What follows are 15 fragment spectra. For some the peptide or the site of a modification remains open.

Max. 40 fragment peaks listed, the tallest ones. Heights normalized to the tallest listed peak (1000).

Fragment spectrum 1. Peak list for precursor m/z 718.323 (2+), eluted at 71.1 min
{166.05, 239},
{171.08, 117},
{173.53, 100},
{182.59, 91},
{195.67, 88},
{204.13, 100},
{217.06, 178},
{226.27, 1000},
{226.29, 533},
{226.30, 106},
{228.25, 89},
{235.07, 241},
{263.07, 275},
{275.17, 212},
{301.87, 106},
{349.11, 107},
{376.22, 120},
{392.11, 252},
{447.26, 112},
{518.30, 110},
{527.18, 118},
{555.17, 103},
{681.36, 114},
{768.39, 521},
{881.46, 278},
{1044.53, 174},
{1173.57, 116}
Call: N[Deamidated]M[Oxidation]EYISYAATAGK
Chance of being right: 0.99
Elemental formula: C62H94N14O23S
Fragment matches:
{166.05, 239} (?),
{171.08, 117} (?),
{173.53, 100} (?),
{182.59, 91} (?),
{195.67, 88} (?),
{204.13, 100} (y2),
{217.06, 178} (?),
{226.27, 1000} (?),
{226.29, 533} (?),
{226.30, 106} (?),
{228.25, 89} (?),
{235.07, 241} (a2),
{263.07, 275} (b2),
{275.17, 212} (y3),
{301.87, 106} (?),
{349.11, 107} (?),
{376.22, 120} (y4),
{392.11, 252} (b3),
{447.26, 112} (y5),
{518.30, 110} (y6),
{527.18, 118} (a4),
{555.17, 103} (b4),
{681.36, 114} (y7),
{768.39, 521} (y8),
{881.46, 278} (y9),
{1044.53, 174} (y10),
{1173.57, 116} (y11)

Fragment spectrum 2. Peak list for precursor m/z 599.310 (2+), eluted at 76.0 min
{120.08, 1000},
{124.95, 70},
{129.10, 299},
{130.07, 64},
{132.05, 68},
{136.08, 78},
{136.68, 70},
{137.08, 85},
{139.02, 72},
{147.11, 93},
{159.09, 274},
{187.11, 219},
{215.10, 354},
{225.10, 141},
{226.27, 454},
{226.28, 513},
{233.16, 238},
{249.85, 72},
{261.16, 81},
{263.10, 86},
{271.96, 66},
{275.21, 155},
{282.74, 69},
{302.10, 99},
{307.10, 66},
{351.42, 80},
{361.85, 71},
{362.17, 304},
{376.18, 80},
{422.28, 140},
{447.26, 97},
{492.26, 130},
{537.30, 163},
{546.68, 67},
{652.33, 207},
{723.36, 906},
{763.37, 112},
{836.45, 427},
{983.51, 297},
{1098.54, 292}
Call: VDFLADDFKK
Chance of being right: 0.99
Elemental formula: C56H84N12O17
Fragment matches:
{120.08, 1000} (F immonium),
{124.95, 70} (?),
{129.10, 299} (y1-18),
{130.07, 64} (?),
{132.05, 68} (?),
{136.08, 78} (?),
{136.68, 70} (?),
{137.08, 85} (?),
{139.02, 72} (?),
{147.11, 93} (y1),
{159.09, 274} (?),
{187.11, 219} (a2),
{215.10, 354} (b2),
{225.10, 141} (?),
{226.27, 454} (?),
{226.28, 513} (?),
{233.16, 238} (int. FL-28),
{249.85, 72} (?),
{261.16, 81} (int. FL),
{263.10, 86} (int. DF),
{271.96, 66} (?),
{275.21, 155} (y2),
{282.74, 69} (?),
{302.10, 99} (int. ADD),
{307.10, 66} (?),
{351.42, 80} (?),
{361.85, 71} (?),
{362.17, 304} (b3),
{376.18, 80} (int. DFL),
{422.28, 140} (y3),
{447.26, 97} (?),
{492.26, 130} (y8(2+)),
{537.30, 163} (y4),
{546.68, 67} (?),
{652.33, 207} (y5),
{723.36, 906} (y6),
{763.37, 112} (?),
{836.45, 427} (y7),
{983.51, 297} (y8),
{1098.54, 292} (y9)

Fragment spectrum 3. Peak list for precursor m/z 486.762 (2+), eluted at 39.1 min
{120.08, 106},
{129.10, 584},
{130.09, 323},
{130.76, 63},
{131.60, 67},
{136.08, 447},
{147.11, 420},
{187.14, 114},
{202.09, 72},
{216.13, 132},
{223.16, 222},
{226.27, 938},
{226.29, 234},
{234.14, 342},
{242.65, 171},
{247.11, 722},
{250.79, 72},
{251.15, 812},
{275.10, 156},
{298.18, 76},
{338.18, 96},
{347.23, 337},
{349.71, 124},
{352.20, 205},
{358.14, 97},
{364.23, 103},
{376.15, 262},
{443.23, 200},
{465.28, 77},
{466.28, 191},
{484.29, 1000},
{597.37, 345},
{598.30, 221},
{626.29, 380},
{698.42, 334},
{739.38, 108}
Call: [Glu->pyro-Glu]-EYTIHLSK
Chance of being right: 0.75
Fragment matches:
{120.08, 106} (?),
{129.10, 584} (y1-18),
{130.09, 323} (y1-17),
{130.76, 63} (?),
{131.60, 67} (?),
{136.08, 447} (Y immonium),
{147.11, 420} (y1),
{187.14, 114} (?),
{202.09, 72} (?),
{216.13, 132} (y2-18),
{223.16, 222} (int. IH-28),
{226.27, 938} (?),
{226.29, 234} (?),
{234.14, 342} (y2),
{242.65, 171} (y4(2+)),
{247.11, 722} (a2),
{250.79, 72} (?),
{251.15, 812} (int. IH),
{275.10, 156} (b2),
{298.18, 76} (?),
{338.18, 96} (int. HLS),
{347.23, 337} (y3),
{349.71, 124} (y6(2+)),
{352.20, 205} (int. TIH),
{358.14, 97} (b3-18),
{364.23, 103} (int. IHL),
{376.15, 262} (b3),
{443.23, 200} (?),
{465.28, 77} (int. TIHL),
{466.28, 191} (y4-18),
{484.29, 1000} (y4),
{597.37, 345} (y5),
{598.30, 221} (a5),
{626.29, 380} (b5),
{698.42, 334} (y6),
{739.38, 108} (b6)

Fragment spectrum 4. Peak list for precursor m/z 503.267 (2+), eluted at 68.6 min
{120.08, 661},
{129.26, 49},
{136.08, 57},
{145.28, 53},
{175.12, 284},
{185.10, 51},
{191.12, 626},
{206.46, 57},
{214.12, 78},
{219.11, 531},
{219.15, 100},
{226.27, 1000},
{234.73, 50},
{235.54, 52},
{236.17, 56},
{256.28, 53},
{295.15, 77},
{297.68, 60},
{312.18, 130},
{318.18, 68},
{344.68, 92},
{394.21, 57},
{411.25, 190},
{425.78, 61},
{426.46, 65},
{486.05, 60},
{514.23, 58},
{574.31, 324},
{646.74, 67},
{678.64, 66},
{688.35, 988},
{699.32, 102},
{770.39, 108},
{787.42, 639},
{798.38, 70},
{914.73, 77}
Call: AFVNYVHR
Chance of being right: 0.99
Elemental formula: C47H68N14O11
Fragment matches:
{120.08, 661} (F immonium),
{129.26, 49} (?),
{136.08, 57} (Y immonium),
{145.28, 53} (?),
{175.12, 284} (y1),
{185.10, 51} (?),
{191.12, 626} (a2),
{206.46, 57} (?),
{214.12, 78} (int. VN),
{219.11, 531} (b2),
{219.15, 100} (?),
{226.27, 1000} (?),
{234.73, 50} (?),
{235.54, 52} (?),
{236.17, 56} (?),
{256.28, 53} (?),
{295.15, 77} (y2-17),
{297.68, 60} (?),
{312.18, 130} (y2),
{318.18, 68} (b3),
{344.68, 92} (y5(2+)),
{394.21, 57} (y6(2+)),
{411.25, 190} (y3),
{425.78, 61} (?),
{426.46, 65} (?),
{486.05, 60} (?),
{514.23, 58} (?),
{574.31, 324} (y4),
{646.74, 67} (?),
{678.64, 66} (?),
{688.35, 988} (y5),
{699.32, 102} (?),
{770.39, 108} (y6-17),
{787.42, 639} (y6),
{798.38, 70} (?),
{914.73, 77} (?)

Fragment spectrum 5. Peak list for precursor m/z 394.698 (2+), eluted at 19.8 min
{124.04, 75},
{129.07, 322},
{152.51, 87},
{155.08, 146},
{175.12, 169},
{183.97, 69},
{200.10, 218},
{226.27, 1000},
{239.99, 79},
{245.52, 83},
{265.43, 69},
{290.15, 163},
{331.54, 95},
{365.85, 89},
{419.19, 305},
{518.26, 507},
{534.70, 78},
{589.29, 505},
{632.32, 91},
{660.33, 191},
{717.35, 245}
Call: AGAAVEDR
Chance of being right: 0.99
Elemental formula: C31H53N11O13
Fragment matches:
{124.04, 75} (?),
{129.07, 322} (b2),
{152.51, 87} (?),
{155.08, 146} (?),
{175.12, 169} (y1),
{183.97, 69} (?),
{200.10, 218} (b3),
{226.27, 1000} (?),
{239.99, 79} (?),
{245.52, 83} (?),
{265.43, 69} (?),
{290.15, 163} (y2),
{331.54, 95} (?),
{365.85, 89} (?),
{419.19, 305} (y3),
{518.26, 507} (y4),
{534.70, 78} (?),
{589.29, 505} (y5),
{632.32, 91} (?),
{660.33, 191} (y6),
{717.35, 245} (y7)

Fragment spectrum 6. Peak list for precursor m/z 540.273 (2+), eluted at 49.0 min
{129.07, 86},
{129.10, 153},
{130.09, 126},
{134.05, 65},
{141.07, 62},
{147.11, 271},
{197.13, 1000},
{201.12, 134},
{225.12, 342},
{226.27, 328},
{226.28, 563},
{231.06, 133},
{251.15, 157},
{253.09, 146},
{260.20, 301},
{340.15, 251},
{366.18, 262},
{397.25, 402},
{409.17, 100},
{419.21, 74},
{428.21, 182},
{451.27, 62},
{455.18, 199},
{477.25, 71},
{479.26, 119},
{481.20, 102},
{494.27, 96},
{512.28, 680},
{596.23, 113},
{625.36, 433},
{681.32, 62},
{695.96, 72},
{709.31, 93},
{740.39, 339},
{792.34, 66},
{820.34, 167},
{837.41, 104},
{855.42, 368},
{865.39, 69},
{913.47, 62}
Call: [Glu->pyro-Glu]-ELDDIDHLK
Chance of being right: 0.75
Fragment matches:
{129.07, 86} (?),
{129.10, 153} (y1-18),
{130.09, 126} (y1-17),
{134.05, 65} (?),
{141.07, 62} (?),
{147.11, 271} (y1),
{197.13, 1000} (a2),
{201.12, 134} (?),
{225.12, 342} (b2),
{226.27, 328} (?),
{226.28, 563} (?),
{231.06, 133} (int. DD),
{251.15, 157} (int. HL),
{253.09, 146} (int. DH),
{260.20, 301} (y2),
{340.15, 251} (b3),
{366.18, 262} (int. IDH),
{397.25, 402} (y3),
{409.17, 100} (?),
{419.21, 74} (y7-18(2+)),
{428.21, 182} (y7(2+)),
{451.27, 62} (?),
{455.18, 199} (b4),
{477.25, 71} (?),
{479.26, 119} (int. IDHL),
{481.20, 102} (int. DIDH),
{494.27, 96} (y4-18),
{512.28, 680} (y4),
{596.23, 113} (?),
{625.36, 433} (y5),
{681.32, 62} (?),
{695.96, 72} (?),
{709.31, 93} (?),
{740.39, 339} (y6),
{792.34, 66} (?),
{820.34, 167} (b7),
{837.41, 104} (y7-18),
{855.42, 368} (y7),
{865.39, 69} (?),
{913.47, 62} (?)

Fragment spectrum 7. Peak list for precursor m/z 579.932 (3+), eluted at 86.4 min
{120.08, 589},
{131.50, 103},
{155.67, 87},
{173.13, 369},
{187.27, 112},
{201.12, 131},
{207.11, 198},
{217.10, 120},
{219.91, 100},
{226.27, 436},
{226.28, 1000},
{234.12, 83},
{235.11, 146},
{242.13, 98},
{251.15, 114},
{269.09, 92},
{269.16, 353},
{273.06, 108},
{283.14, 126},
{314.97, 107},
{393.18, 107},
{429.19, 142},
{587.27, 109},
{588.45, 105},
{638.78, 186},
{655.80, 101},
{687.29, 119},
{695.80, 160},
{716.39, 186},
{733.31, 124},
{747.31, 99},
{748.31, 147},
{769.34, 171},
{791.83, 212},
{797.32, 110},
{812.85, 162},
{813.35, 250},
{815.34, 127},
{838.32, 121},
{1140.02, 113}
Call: LSFNPTQLEEQC[Carbamidomethyl]HI and a sodium ion in place of a proton (+21.982 Da), position not fixed by the fragments
Chance of being right: 0.40
Fragment matches:
{120.08, 589} (F immonium),
{131.50, 103} (?),
{155.67, 87} (?),
{173.13, 369} (a2),
{187.27, 112} (?),
{201.12, 131} (b2),
{207.11, 198} (?),
{217.10, 120} (?),
{219.91, 100} (?),
{226.27, 436} (?),
{226.28, 1000} (?),
{234.12, 83} (?),
{235.11, 146} (?),
{242.13, 98} (?),
{251.15, 114} (y2-18),
{269.09, 92} (?),
{269.16, 353} (y2),
{273.06, 108} (?),
{283.14, 126} (?),
{314.97, 107} (?),
{393.18, 107} (int. QLE[Cation:Na]),
{429.19, 142} (y3),
{587.27, 109} (?),
{588.45, 105} (?),
{638.78, 186} (y10(2+)),
{655.80, 101} (?),
{687.29, 119} (y11-17(2+)),
{695.80, 160} (y11(2+)),
{716.39, 186} (?),
{733.31, 124} (?),
{747.31, 99} (?),
{748.31, 147} (?),
{769.34, 171} (y12(2+)),
{791.83, 212} (?),
{797.32, 110} (?),
{812.85, 162} (y13(2+)),
{813.35, 250} (y13(2+) M+1),
{815.34, 127} (?),
{838.32, 121} (?),
{1140.02, 113} (?)

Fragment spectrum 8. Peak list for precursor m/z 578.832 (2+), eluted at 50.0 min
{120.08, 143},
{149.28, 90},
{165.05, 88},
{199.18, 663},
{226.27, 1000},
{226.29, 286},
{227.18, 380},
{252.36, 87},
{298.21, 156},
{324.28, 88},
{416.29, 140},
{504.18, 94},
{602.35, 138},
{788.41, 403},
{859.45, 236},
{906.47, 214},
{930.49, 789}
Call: LLAAGQ[Deamidated]GEAVVK
Chance of being right: 0.90
Elemental formula: C51H89N13O17
Fragment matches:
{120.08, 143} (?),
{149.28, 90} (?),
{165.05, 88} (?),
{199.18, 663} (a2),
{226.27, 1000} (?),
{226.29, 286} (?),
{227.18, 380} (b2),
{252.36, 87} (?),
{298.21, 156} (b3),
{324.28, 88} (?),
{416.29, 140} (y4),
{504.18, 94} (?),
{602.35, 138} (y6),
{788.41, 403} (y8),
{859.45, 236} (y9),
{906.47, 214} (?),
{930.49, 789} (y10)

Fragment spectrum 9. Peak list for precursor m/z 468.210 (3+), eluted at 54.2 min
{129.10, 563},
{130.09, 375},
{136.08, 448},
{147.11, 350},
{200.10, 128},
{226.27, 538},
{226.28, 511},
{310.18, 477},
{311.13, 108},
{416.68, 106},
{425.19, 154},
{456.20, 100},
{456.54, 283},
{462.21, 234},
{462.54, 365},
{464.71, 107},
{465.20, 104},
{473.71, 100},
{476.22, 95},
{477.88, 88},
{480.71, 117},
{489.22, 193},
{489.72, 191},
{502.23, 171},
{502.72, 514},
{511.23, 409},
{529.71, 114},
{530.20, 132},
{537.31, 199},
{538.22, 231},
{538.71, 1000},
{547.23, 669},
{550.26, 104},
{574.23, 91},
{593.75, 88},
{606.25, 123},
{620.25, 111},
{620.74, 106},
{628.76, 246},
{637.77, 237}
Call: QAQELLQEDYK, carrying a calcium ion in place of two protons (+37.947 Da) at an undetermined site
Chance of being right: 0.90
Fragment matches:
{129.10, 563} (y1-18),
{130.09, 375} (y1-17),
{136.08, 448} (Y immonium),
{147.11, 350} (y1),
{200.10, 128} (b2),
{226.27, 538} (?),
{226.28, 511} (?),
{310.18, 477} (y2),
{311.13, 108} (b3-17),
{416.68, 106} (?),
{425.19, 154} (?),
{456.20, 100} (?),
{456.54, 283} (?),
{462.21, 234} (precursor-18(3+)),
{462.54, 365} (precursor-17(3+)),
{464.71, 107} (y7-18(2+)),
{465.20, 104} (y7-17(2+)),
{473.71, 100} (y7(2+)),
{476.22, 95} (?),
{477.88, 88} (?),
{480.71, 117} (?),
{489.22, 193} (?),
{489.72, 191} (?),
{502.23, 171} (?),
{502.72, 514} (?),
{511.23, 409} (?),
{529.71, 114} (?),
{530.20, 132} (?),
{537.31, 199} (?),
{538.22, 231} (?),
{538.71, 1000} (?),
{547.23, 669} (?),
{550.26, 104} (?),
{574.23, 91} (?),
{593.75, 88} (y9-17(2+)),
{606.25, 123} (?),
{620.25, 111} (?),
{620.74, 106} (?),
{628.76, 246} (?),
{637.77, 237} (y10(2+))

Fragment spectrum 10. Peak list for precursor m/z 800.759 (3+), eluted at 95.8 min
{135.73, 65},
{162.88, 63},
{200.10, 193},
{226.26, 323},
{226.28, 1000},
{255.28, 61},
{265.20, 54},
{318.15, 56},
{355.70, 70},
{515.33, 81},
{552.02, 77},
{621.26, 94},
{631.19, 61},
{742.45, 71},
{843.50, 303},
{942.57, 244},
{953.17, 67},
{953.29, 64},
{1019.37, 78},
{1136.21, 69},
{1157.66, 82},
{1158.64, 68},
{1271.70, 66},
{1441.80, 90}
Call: AQYGNSPLQGLNSQVTNLNLIR
Chance of being right: 0.90
Elemental formula: C103H170N32O34
Fragment matches:
{135.73, 65} (?),
{162.88, 63} (?),
{200.10, 193} (b2),
{226.26, 323} (?),
{226.28, 1000} (?),
{255.28, 61} (?),
{265.20, 54} (?),
{318.15, 56} (?),
{355.70, 70} (?),
{515.33, 81} (y4),
{552.02, 77} (?),
{621.26, 94} (b6),
{631.19, 61} (?),
{742.45, 71} (y6),
{843.50, 303} (y7),
{942.57, 244} (y8),
{953.17, 67} (?),
{953.29, 64} (?),
{1019.37, 78} (?),
{1136.21, 69} (?),
{1157.66, 82} (y10),
{1158.64, 68} (?),
{1271.70, 66} (y11),
{1441.80, 90} (y13)

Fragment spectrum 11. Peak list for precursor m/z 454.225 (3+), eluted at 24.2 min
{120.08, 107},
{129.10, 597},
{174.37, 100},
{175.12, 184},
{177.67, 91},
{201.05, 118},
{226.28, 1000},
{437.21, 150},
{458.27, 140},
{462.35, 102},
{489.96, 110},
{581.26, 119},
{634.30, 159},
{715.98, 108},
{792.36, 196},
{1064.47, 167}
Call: KAPSGQGTNT[Dehydrated]FDR
Chance of being right: 0.80
Alternatives: KAPSGQGT[Dehydrated]NTFDR - 0.05
Fragment matches for the leading candidate:
{120.08, 107} (F immonium),
{129.10, 597} (?),
{174.37, 100} (?),
{175.12, 184} (y1),
{177.67, 91} (?),
{201.05, 118} (?),
{226.28, 1000} (?),
{437.21, 150} (y3),
{458.27, 140} (?),
{462.35, 102} (?),
{489.96, 110} (?),
{581.26, 119} (y11(2+)),
{634.30, 159} (y5),
{715.98, 108} (?),
{792.36, 196} (y7),
{1064.47, 167} (y10)

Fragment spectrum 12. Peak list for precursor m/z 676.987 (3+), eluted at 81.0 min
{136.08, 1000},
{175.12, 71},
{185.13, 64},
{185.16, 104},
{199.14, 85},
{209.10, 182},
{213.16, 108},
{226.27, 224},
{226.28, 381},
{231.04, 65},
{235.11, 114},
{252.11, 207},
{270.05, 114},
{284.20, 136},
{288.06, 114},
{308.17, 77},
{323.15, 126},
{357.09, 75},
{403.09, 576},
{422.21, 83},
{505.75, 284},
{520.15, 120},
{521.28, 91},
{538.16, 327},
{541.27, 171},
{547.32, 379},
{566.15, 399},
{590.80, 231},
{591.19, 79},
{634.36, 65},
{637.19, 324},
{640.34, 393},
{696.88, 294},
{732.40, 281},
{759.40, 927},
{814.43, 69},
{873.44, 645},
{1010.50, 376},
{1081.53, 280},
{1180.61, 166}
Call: C[Pyro-carbamidomethyl]SGDYAIVVAHNPDTGITR
Chance of being right: 0.75
Fragment matches:
{136.08, 1000} (Y immonium),
{175.12, 71} (y1),
{185.13, 64} (int. AI),
{185.16, 104} (int. IV-28),
{199.14, 85} (int. VV),
{209.10, 182} (int. AH),
{213.16, 108} (int. IV),
{226.27, 224} (?),
{226.28, 381} (?),
{231.04, 65} (b2),
{235.11, 114} (int. YA),
{252.11, 207} (int. HN),
{270.05, 114} (b3-18),
{284.20, 136} (int. AIV),
{288.06, 114} (b3),
{308.17, 77} (int. VAH),
{323.15, 126} (int. AHN),
{357.09, 75} (?),
{403.09, 576} (b4),
{422.21, 83} (int. VAHN),
{505.75, 284} (y9(2+)),
{520.15, 120} (?),
{521.28, 91} (?),
{538.16, 327} (a5),
{541.27, 171} (y10(2+)),
{547.32, 379} (y5),
{566.15, 399} (b5),
{590.80, 231} (y11(2+)),
{591.19, 79} (?),
{634.36, 65} (?),
{637.19, 324} (b6),
{640.34, 393} (y12(2+)),
{696.88, 294} (y13(2+)),
{732.40, 281} (y14(2+)),
{759.40, 927} (y7),
{814.43, 69} (?),
{873.44, 645} (y8),
{1010.50, 376} (y9),
{1081.53, 280} (y10),
{1180.61, 166} (y11)

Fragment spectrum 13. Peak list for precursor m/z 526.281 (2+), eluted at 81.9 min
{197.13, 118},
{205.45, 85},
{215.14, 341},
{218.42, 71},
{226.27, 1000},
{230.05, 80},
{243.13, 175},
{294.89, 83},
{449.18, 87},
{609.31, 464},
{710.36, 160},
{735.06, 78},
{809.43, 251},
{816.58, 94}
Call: ELVTPW[Trp->Kynurenin]FR
Chance of being right: 0.35
Fragment matches:
{197.13, 118} (?),
{205.45, 85} (?),
{215.14, 341} (a2),
{218.42, 71} (?),
{226.27, 1000} (?),
{230.05, 80} (?),
{243.13, 175} (b2),
{294.89, 83} (?),
{449.18, 87} (?),
{609.31, 464} (y4),
{710.36, 160} (y5),
{735.06, 78} (?),
{809.43, 251} (y6),
{816.58, 94} (?)

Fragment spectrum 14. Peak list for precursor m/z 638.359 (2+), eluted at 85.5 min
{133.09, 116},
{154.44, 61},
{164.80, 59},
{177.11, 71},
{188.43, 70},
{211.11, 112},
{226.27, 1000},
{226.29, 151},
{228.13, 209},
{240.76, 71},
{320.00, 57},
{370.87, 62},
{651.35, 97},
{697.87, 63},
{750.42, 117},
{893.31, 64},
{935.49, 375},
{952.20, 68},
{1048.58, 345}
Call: VQIGQVLM[Dioxidation]SIR
Chance of being right: 0.35
Fragment matches:
{133.09, 116} (?),
{154.44, 61} (?),
{164.80, 59} (?),
{177.11, 71} (?),
{188.43, 70} (?),
{211.11, 112} (b2-17),
{226.27, 1000} (?),
{226.29, 151} (?),
{228.13, 209} (b2),
{240.76, 71} (?),
{320.00, 57} (?),
{370.87, 62} (?),
{651.35, 97} (y5),
{697.87, 63} (?),
{750.42, 117} (y6),
{893.31, 64} (?),
{935.49, 375} (y8),
{952.20, 68} (?),
{1048.58, 345} (y9)

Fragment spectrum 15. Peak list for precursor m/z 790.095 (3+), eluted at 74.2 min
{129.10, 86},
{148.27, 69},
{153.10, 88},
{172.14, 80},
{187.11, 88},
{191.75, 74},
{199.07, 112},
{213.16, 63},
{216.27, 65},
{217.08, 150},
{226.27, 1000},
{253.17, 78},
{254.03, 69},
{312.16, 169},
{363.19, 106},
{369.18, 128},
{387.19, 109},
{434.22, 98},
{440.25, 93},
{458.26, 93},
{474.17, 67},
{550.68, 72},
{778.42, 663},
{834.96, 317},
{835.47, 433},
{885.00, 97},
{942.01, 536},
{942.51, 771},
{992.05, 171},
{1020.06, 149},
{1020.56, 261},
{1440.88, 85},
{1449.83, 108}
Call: ESLGVN[Deamidated]VLPASSRPAGSVVIASEK
Chance of being right: 0.40
Fragment matches:
{129.10, 86} (y1-18),
{148.27, 69} (?),
{153.10, 88} (?),
{172.14, 80} (?),
{187.11, 88} (int. SV),
{191.75, 74} (?),
{199.07, 112} (b2-18),
{213.16, 63} (int. VL),
{216.27, 65} (?),
{217.08, 150} (b2),
{226.27, 1000} (?),
{253.17, 78} (?),
{254.03, 69} (?),
{312.16, 169} (b3-18),
{363.19, 106} (y3),
{369.18, 128} (b4-18),
{387.19, 109} (b4),
{434.22, 98} (y4),
{440.25, 93} (?),
{458.26, 93} (?),
{474.17, 67} (?),
{550.68, 72} (?),
{778.42, 663} (y16(2+)),
{834.96, 317} (y17(2+)),
{835.47, 433} (y17(2+) M+1),
{885.00, 97} (?),
{942.01, 536} (y19(2+)),
{942.51, 771} (y19(2+) M+1),
{992.05, 171} (?),
{1020.06, 149} (y21(2+)),
{1020.56, 261} (y21(2+) M+1),
{1440.88, 85} (?),
{1449.83, 108} (?)

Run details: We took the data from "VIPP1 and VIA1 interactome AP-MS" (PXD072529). Organisms in this study: Synechocystis sp. PCC 6803 and Chlamydomonas reinhardtii. Conditions of this sample: extract: co-immunoprecipitation eluate, in-gel trypsin digest. Protease: trypsin. The spectra were recorded with HCD fragmentation.